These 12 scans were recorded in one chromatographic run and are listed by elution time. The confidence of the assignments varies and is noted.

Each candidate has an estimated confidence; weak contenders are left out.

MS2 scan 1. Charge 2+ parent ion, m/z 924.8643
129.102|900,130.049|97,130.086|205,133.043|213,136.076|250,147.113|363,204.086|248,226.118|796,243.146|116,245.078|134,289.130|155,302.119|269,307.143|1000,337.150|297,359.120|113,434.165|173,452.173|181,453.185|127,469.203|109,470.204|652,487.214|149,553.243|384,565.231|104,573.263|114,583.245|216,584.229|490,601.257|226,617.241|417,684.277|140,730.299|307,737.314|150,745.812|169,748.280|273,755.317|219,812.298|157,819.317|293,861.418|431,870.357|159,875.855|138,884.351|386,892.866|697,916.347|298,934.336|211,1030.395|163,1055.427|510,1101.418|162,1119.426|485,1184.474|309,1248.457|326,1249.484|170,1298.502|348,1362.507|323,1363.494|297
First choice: [+27.9949]-SENKNEGQDAMM[+15.9949]YC[+57.0215]K
Match probability: 90%
Share of listed intensity explained: 71%
Species: Mus musculus
Neutral mass: 1847.714 Da
Order not shown by the fragments: S1-E2, G7-Q8
Peak identities:
mz,ion
147.113,y1 +K
307.143,y2 +C[+57.0215]
470.204,y3 +Y
617.241,y4 +M[+15.9949]
748.280,y5 +M
819.317,y6 +A
934.336,y7 +D
1119.426,y9 +GQ
1248.457,y10 +E
1362.507,y11 +N
745.812,y12^2 +K
245.078,b2 +[+27.9949]-SE
359.120,b3 +N
487.214,b4 +K
601.257,b5 +N
730.299,b6 +E
1030.395,b9 +GQD
129.102,y1-H2O
130.086,y1-NH3
289.130,y2-H2O
453.185,y3-NH3
553.243,y4-CH4SO
755.317,y6-CH4SO
1055.427,y9-CH4SO
1101.418,y9-H2O
1184.474,y10-CH4SO
469.203,b4-H2O
583.245,b5-H2O
584.229,b5-NH3
573.263,a5
892.866,prec-CH4SO^2
916.347,prec-NH3^2
243.146,int(NK)
133.043,immonium C(cam)
136.076,immonium Y

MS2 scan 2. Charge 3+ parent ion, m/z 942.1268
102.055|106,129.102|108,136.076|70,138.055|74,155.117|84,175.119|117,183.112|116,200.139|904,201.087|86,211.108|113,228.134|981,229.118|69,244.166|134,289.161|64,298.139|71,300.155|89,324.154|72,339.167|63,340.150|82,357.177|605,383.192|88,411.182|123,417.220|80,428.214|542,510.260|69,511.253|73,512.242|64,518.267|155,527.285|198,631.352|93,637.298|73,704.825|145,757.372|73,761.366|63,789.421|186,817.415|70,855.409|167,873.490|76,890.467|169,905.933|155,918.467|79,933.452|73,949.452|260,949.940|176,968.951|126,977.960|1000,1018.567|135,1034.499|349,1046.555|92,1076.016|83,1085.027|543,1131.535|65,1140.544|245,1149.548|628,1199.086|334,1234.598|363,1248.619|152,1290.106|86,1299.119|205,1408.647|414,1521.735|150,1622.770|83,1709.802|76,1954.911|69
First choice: NLEAVETLGSTSTIC[+57.0215]S[+27.9949]DKTGTLTQNR
Match probability: 80%
Neutral mass: 2823.359 Da
Peak identities:
mz,ion
175.119,y1 +R
289.161,y2 +N
417.220,y3 +Q
518.267,y4 +T
631.352,y5 +L
789.421,y7 +GT
890.467,y8 +T
1018.567,y9 +K
1248.619,y11 +S[+27.9949]D
1408.647,y12 +C[+57.0215]
704.825,y12^2
1521.735,y13 +I
761.366,y13^2
1622.770,y14 +T
1709.802,y15 +S
855.409,y15^2
905.933,y16^2 +T
949.452,y17^2 +S
1954.911,y18 +G
977.960,y18^2
1034.499,y19^2 +L
1085.027,y20^2 +T
1149.548,y21^2 +E
1199.086,y22^2 +V
1234.598,y23^2 +A
1299.119,y24^2 +E
228.134,b2 +NL
357.177,b3 +E
428.214,b4 +A
527.285,b5 +V
757.372,b7 +ET
968.951,y18-H2O^2
1076.016,y20-H2O^2
1140.544,y21-H2O^2
1290.106,y24-H2O^2
211.108,b2-NH3
339.167,b3-H2O
340.150,b3-NH3
510.260,b5-NH3
200.139,a2
201.087,int(EA)
229.118,int(VE)
300.155,int(EAV)
102.055,immonium E

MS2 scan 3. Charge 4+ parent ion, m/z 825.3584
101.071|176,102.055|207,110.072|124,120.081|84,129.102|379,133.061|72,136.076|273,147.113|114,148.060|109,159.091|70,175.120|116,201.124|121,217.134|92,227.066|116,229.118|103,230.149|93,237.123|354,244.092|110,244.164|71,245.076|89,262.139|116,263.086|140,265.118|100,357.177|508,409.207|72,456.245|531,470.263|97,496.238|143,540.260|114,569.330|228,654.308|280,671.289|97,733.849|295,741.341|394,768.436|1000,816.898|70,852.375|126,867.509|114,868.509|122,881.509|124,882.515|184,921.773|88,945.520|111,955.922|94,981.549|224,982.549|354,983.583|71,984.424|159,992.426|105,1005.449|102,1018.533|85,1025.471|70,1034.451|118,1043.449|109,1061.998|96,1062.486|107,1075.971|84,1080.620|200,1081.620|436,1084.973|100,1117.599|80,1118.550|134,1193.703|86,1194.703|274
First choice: MTVAHMWFDNQIH[+57.0215]EADTTEDQSGTSFDK
Match probability: 15%
Close rivals: MTVAHMWFDNQIHEAD[+57.0215]TTEDQSGTSFDK, probability 5%; MTVAHMWFD[+57.0215]NQIHEADTTEDQSGTSFDK, probability 5%; MTVAHMWFDNQIHE[+57.0215]ADTTEDQSGTSFDK, probability 5%
Neutral mass: 3297.404 Da
Peak identities, assuming the first:
mz,ion
147.113,y1 +K
262.139,y2 +D
409.207,y3 +F
496.238,y4 +S
654.308,y6 +GT
741.341,y7 +S
984.424,y9 +DQ
540.260,b5
992.426,b16^2
129.102,y1-H2O
852.375,y8-NH3
101.071,immonium Q
102.055,immonium E
110.072,immonium H
120.081,immonium F
159.091,immonium W

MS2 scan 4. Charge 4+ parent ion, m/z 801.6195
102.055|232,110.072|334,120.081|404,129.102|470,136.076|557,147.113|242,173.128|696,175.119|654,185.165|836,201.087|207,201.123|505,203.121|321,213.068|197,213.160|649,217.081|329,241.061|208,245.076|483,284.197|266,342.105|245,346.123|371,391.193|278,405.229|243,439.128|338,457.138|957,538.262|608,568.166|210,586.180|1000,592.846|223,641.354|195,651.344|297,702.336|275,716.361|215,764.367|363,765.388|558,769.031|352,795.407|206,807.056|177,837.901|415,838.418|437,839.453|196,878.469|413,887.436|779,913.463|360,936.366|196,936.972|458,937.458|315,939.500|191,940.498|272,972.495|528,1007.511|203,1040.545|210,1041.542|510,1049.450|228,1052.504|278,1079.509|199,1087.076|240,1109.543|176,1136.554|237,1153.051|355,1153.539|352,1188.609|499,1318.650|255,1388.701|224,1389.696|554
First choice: C[+39.9949]PTDELSLSNC[+57.0215]AVVNEKDFQSGQHVMVR
Match probability: 70%
Neutral mass: 3202.449 Da
Peak identities:
mz,ion
175.119,y1 +R
405.229,y3 +MV
203.121,y3^2
641.354,y5 +HV
913.463,y8 +SGQ
1041.542,y9 +Q
1188.609,y10 +F
716.361,y12^2 +KD
837.901,y14^2 +NE
887.436,y15^2 +V
936.972,y16^2 +V
972.495,y17^2 +A
1052.504,y18^2 +C[+57.0215]
1109.543,y19^2 +N
1153.051,y20^2 +S
769.031,y20^3
241.061,b2 +C[+39.9949]P
457.138,b4 +TD
586.180,b5 +E
439.128,b4-H2O
568.166,b5-H2O
213.068,a2
173.128,int(LS-CO)
201.123,int(LS)
217.081,int(TD)
245.076,int(DE)
346.123,int(TDE)
102.055,immonium E
110.072,immonium H
120.081,immonium F

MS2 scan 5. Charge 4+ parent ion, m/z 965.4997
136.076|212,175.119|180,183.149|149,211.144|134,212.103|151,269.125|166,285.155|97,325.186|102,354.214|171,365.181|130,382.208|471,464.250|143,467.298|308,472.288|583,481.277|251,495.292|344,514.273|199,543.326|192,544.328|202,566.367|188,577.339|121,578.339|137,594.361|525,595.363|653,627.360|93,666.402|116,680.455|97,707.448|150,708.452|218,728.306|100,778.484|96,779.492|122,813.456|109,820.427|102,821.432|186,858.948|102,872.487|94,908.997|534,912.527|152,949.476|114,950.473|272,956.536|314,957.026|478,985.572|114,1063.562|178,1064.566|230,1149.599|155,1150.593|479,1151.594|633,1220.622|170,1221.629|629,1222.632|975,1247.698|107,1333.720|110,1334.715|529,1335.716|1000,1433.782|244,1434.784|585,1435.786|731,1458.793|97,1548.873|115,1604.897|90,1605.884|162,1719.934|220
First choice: none found
Neutral mass: 3857.970 Da

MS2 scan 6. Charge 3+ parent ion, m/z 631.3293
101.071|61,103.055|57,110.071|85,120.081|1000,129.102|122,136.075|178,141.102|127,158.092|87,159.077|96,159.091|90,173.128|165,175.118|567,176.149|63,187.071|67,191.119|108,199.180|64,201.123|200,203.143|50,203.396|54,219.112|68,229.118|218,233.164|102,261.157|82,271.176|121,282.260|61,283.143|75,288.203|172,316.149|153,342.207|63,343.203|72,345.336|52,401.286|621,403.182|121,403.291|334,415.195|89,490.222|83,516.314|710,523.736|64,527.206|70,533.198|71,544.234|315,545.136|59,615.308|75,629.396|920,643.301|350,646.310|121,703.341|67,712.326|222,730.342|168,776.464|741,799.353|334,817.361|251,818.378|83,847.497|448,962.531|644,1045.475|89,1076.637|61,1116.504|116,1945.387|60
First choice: [+57.0215]-KNDEVSSLDAFLDLIR
Match probability: 60%
Close rivals: KND[+57.0215]EVSSLDAFLDLIR, probability 10%
Neutral mass: 1890.966 Da
Peak identities, assuming the first:
mz,ion
175.118,y1 +R
288.203,y2 +I
401.286,y3 +L
516.314,y4 +D
629.396,y5 +L
776.464,y6 +F
847.497,y7 +A
962.531,y8 +D
415.195,b3 +[+57.0215]-KND
544.234,b4 +E
643.301,b5 +V
730.342,b6 +S
817.361,b7 +S
1045.475,b9 +LD
1116.504,b10 +A
158.092,y1-NH3
271.176,y2-NH3
283.143,b2-NH3
527.206,b4-NH3
712.326,b6-H2O
799.353,b7-H2O
615.308,a5
159.077,int(DA-CO)
173.128,int(SL-CO)
187.071,int(DA)
191.119,int(AF-CO)
201.123,int(SL)
219.112,int(AF)
229.118,int(EV)
233.164,int(FL-CO)
261.157,int(FL)
316.149,int(EVS)
403.182,int(EVSS)
120.081,immonium F

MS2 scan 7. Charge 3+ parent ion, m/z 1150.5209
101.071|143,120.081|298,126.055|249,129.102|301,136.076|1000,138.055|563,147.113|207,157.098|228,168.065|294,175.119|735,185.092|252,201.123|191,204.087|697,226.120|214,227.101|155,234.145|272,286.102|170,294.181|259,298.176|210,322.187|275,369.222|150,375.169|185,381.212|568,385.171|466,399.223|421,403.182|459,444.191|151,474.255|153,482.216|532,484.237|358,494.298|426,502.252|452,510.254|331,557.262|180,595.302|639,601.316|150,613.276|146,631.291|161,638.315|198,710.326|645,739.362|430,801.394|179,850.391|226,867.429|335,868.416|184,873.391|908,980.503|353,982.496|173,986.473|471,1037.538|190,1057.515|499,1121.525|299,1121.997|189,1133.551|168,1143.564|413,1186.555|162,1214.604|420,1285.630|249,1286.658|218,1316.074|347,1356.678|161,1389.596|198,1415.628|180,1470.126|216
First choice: SPLTIC[+57.0215]FPEYPGSNTYEDAAAYIQTQFESK plus a sodium ion in place of a proton (+21.982 Da), site not determined
Match probability: 90%
Species: Mus musculus
Neutral mass: 3448.541 Da
Peak identities:
mz,ion
147.113,y1 +K
234.145,y2 +S
510.254,y4 +FE
638.315,y5 +Q
739.362,y6 +T
867.429,y7 +Q
980.503,y8 +I
1143.564,y9 +Y
1214.604,y10 +A
1285.630,y11 +A
1356.678,y12 +A
1316.074,y23^2
1389.596,y24^2 +F
185.092,b2 +SP
298.176,b3 +L
399.223,b4 +T
129.102,y1-H2O
850.391,y7-NH3
873.391,y15-H2O^2
381.212,b4-H2O
494.298,b5-H2O
801.394,b7-H2O
157.098,a2
375.169,int(TIC[+57.0215])
101.071,immonium Q
120.081,immonium F
136.076,immonium Y

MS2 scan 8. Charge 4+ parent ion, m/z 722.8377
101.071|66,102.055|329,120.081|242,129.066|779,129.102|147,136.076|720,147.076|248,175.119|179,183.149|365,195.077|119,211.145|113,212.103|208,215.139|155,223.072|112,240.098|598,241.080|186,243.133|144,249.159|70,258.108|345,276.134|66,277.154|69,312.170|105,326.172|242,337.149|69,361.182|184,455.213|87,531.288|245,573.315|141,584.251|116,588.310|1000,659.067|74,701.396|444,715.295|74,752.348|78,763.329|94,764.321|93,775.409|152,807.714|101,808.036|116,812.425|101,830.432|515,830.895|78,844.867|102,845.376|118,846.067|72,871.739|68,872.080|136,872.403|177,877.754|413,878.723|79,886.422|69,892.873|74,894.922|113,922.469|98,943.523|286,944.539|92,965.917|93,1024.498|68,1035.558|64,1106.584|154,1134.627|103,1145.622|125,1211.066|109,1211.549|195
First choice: EQPLDEEMKEAFQNAYLELGGLGER plus a sodium ion in place of a proton (+21.982 Da), site not determined
Match probability: 90%
Species: Mus musculus
Neutral mass: 2887.322 Da
Peak identities:
mz,ion
175.119,y1 +R
361.182,y3 +GE
531.288,y5 +GL
588.310,y6 +G
701.396,y7 +L
830.432,y8 +E
943.523,y9 +L
1106.584,y10 +Y
894.922,y16^2
1024.498,y18^2 +MK
1211.066,y21^2 +DEE
807.714,y21^3
877.754,y23^3 +PL
258.108,b2 +EQ
812.425,y8-H2O
886.422,y16-NH3^2
240.098,b2-H2O
241.080,b2-NH3
337.149,b3-H2O
102.055,a1
183.149,int(PL-CO)
211.145,int(PL)
215.139,int(LE-CO)
243.133,int(LE)
249.159,int(YL-CO)
276.134,int(FQ)
277.154,int(YL)
326.172,int(PLD)
455.213,int(PLDE)
715.295,int(PLDEEM)
101.071,immonium Q
120.081,immonium F
136.076,immonium Y

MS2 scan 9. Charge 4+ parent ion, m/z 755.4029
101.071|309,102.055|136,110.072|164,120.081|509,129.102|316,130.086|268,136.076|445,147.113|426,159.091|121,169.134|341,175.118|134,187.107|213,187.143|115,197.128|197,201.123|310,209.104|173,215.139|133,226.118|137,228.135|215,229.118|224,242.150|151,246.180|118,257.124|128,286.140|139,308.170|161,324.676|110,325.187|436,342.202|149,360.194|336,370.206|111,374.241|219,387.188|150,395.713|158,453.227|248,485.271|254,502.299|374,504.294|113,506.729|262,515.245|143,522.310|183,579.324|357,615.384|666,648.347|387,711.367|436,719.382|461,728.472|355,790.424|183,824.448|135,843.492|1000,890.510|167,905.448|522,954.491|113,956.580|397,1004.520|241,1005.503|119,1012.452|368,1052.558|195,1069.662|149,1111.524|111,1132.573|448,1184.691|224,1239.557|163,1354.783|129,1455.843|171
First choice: no confident match
Neutral mass: 3017.582 Da

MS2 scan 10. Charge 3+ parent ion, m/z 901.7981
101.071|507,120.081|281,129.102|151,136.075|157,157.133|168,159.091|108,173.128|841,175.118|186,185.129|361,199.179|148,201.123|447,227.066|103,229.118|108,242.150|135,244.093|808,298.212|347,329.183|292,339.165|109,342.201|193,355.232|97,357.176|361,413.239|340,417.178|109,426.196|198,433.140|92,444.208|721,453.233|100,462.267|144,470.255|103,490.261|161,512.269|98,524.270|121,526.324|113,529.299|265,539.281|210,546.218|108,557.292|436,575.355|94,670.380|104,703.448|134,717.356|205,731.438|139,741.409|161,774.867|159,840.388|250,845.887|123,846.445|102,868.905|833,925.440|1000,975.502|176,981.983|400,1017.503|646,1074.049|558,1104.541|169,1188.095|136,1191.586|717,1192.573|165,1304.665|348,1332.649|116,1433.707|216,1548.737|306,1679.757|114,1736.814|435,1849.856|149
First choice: SLQDIIAILGMDELSEEDKLTVS[+27.9949]R
Match probability: 55%
Close rivals: SLQDIIAILGMDELSEEDKLT[+27.9949]VSR, probability 30%
Species: Mus musculus
Neutral mass: 2702.372 Da
Peak identities, assuming the first:
mz,ion
175.118,y1 +R
490.261,y4 +TVS[+27.9949]
731.438,y6 +KL
975.502,y8 +ED
1104.541,y9 +E
1191.586,y10 +S
1304.665,y11 +L
1433.707,y12 +E
717.356,y12^2
1548.737,y13 +D
774.867,y13^2
1679.757,y14 +M
840.388,y14^2
1736.814,y15 +G
868.905,y15^2
1849.856,y16 +L
925.440,y16^2
981.983,y17^2 +I
1017.503,y18^2 +A
1074.049,y19^2 +I
1188.095,y21^2 +DI
201.123,b2 +SL
329.183,b3 +Q
444.208,b4 +D
557.292,b5 +I
670.380,b6 +I
741.409,b7 +A
426.196,b4-H2O
539.281,b5-H2O
173.128,a2
529.299,a5
157.133,int(IA-CO)
185.129,int(IA)
229.118,int(DI)
242.150,int(LQ)
244.093,int(QD)
298.212,int(IIA)
342.201,int(DII)
355.232,int(AILG)
357.176,int(LQD)
413.239,int(DIIA)
417.178,int(LGMD)
433.140,int(GMDE)
101.071,immonium Q

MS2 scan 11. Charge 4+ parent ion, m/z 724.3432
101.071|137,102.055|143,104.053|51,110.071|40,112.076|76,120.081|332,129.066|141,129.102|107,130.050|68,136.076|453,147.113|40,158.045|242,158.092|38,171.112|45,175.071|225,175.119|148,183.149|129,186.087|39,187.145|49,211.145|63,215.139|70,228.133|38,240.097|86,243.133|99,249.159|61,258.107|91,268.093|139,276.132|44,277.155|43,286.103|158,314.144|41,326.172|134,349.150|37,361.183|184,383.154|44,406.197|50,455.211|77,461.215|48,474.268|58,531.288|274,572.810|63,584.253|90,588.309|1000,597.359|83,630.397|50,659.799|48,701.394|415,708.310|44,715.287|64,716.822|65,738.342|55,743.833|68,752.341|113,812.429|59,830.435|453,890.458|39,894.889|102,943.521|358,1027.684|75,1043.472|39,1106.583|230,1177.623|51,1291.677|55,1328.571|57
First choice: [+27.9949]-EQPLDEEMKEAFQNAYLELGGLGER
Match probability: 85%
Share of listed intensity explained: 80%
Species: Mus musculus
Neutral mass: 2893.344 Da
Order not shown by the fragments: L4-A11, F12-N14, G23-E24
Peak identities:
mz,ion
175.119,y1 +R
361.183,y3 +GE
474.268,y4 +L
531.288,y5 +G
588.309,y6 +G
701.394,y7 +L
830.435,y8 +E
943.521,y9 +L
1106.583,y10 +Y
1177.623,y11 +A
158.045,b1 +[+27.9949]-E
286.103,b2 +Q
383.154,b3 +P
1328.571,b11
894.889,b15^2
158.092,y1-NH3
812.429,y8-H2O
268.093,b2-H2O
130.050,a1
258.107,a2
171.112,int(LG)
183.149,int(PL-CO)
186.087,int(NA)
211.145,int(PL)
215.139,int(LE-CO)
228.133,int(LGG)
243.133,int(LE)
249.159,int(YL-CO)
276.132,int(FQ)
277.155,int(YL)
314.144,int(QNA)
326.172,int(PLD)
349.150,int(NAY)
406.197,int(YLE)
455.211,int(PLDE)
461.215,int(AFQN)
584.253,int(PLDEE)
101.071,immonium Q
102.055,immonium E
104.053,immonium M
120.081,immonium F
136.076,immonium Y

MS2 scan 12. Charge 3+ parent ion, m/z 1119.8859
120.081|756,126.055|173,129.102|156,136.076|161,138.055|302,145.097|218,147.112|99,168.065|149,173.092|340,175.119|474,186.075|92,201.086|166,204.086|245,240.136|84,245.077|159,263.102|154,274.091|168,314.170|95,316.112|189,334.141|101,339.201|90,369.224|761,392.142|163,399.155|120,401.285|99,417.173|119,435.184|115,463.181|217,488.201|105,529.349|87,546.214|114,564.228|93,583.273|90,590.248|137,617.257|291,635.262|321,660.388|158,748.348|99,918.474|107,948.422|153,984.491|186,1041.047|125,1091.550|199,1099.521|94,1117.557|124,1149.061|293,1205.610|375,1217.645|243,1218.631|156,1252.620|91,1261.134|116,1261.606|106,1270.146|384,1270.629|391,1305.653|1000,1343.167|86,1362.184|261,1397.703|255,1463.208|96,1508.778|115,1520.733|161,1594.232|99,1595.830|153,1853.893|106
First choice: TAFDEAIAELDTLNEESYKDS[+27.9949]TLIMQLLR
Match probability: 55%
Close rivals: TAFDEAIAELDTLNEESYKDST[+27.9949]LIMQLLR, probability 30%
Species: Mus musculus
Neutral mass: 3356.636 Da
Peak identities, assuming the first:
mz,ion
175.119,y1 +R
401.285,y3 +LL
529.349,y4 +Q
660.388,y5 +M
1217.645,y10
1595.830,y13 +SYK
984.491,y16^2 +NEE
1041.047,y17^2 +L
1091.550,y18^2 +T
1149.061,y19^2 +D
1205.610,y20^2 +L
1270.146,y21^2 +E
1305.653,y22^2 +A
1362.184,y23^2 +I
1397.703,y24^2 +A
173.092,b2 +TA
435.184,b4 +FD
564.228,b5 +E
635.262,b6 +A
748.348,b7 +I
948.422,b9 +AE
918.474,y15-H2O^2
1261.134,y21-H2O^2
1261.606,y21-NH3^2
417.173,b4-H2O
546.214,b5-H2O
617.257,b6-H2O
145.097,a2
201.086,int(EA)
245.077,int(DE)
263.102,int(FD)
314.170,int(EAI)
316.112,int(DEA)
334.141,int(AFD)
392.142,int(FDE)
463.181,int(AFDE)
120.081,immonium F
136.076,immonium Y

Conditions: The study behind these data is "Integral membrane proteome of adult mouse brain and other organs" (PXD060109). Origin (species): Mus musculus. Recorded for this sample: genotype: wild type; material: forebrain; extract: integral membrane fraction (carbonate-extracted); time: adult. Protein cleavage by trypsin.